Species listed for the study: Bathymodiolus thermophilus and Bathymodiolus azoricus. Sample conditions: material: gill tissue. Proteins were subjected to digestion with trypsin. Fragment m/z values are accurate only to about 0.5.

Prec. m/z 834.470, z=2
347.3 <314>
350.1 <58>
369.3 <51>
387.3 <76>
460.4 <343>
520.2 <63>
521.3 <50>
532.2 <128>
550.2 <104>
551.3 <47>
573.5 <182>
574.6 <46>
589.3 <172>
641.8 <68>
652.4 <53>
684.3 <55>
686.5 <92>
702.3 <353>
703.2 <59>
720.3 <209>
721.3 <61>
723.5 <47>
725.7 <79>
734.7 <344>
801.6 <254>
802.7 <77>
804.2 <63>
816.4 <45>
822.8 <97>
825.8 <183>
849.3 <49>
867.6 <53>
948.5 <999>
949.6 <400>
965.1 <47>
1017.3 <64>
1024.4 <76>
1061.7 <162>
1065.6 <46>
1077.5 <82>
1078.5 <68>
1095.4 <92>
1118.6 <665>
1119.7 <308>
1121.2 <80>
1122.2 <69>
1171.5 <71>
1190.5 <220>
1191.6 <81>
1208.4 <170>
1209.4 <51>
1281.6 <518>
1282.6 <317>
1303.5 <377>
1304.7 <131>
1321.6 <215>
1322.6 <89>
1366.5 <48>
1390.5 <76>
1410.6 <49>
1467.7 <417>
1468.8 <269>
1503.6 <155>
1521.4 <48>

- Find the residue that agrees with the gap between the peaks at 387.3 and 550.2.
  Delta = 162.9; match: tyrosine (Y) (residue mass 163.1).

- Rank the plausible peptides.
  TVGEYGIFDLILSIK 0.99

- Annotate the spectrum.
  347.3 y3 +SIK
460.4 y4 +L
573.5 y5 +I
686.5 y6 +L
801.6 y7 +D
948.5 y8 +F
1061.7 y9 +I
1118.6 y10 +G
1281.6 y11 +Y
1410.6 y12 +E
1467.7 y13 +G
734.7 y13 2+
387.3 b4
550.2 b5 +Y
720.3 b7 +GI
867.6 b8 +F
1095.4 b10 +DL
1208.4 b11 +I
1321.6 b12 +L
369.3 b4-H2O
532.2 b5-H2O
589.3 b6-H2O
702.3 b7-H2O
849.3 b8-H2O
1077.5 b10-H2O
1190.5 b11-H2O
1303.5 b12-H2O
1390.5 b13-H2O
1503.6 b14-H2O
551.3 b5 13C
574.6 y5 13C
703.2 b7-H2O 13C
721.3 b7 13C
802.7 y7 13C
949.6 y8 13C
1078.5 b10-H2O 13C
1119.7 y10 13C
1191.6 b11-H2O 13C
1209.4 b11 13C
1282.6 y11 13C
1304.7 b12-H2O 13C
1322.6 b12 13C
1468.8 y13 13C

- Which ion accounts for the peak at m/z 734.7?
  m/z 734.7, ion y13 2+, the last 13 residues (GEYGIFDLILSIK), charge 2+.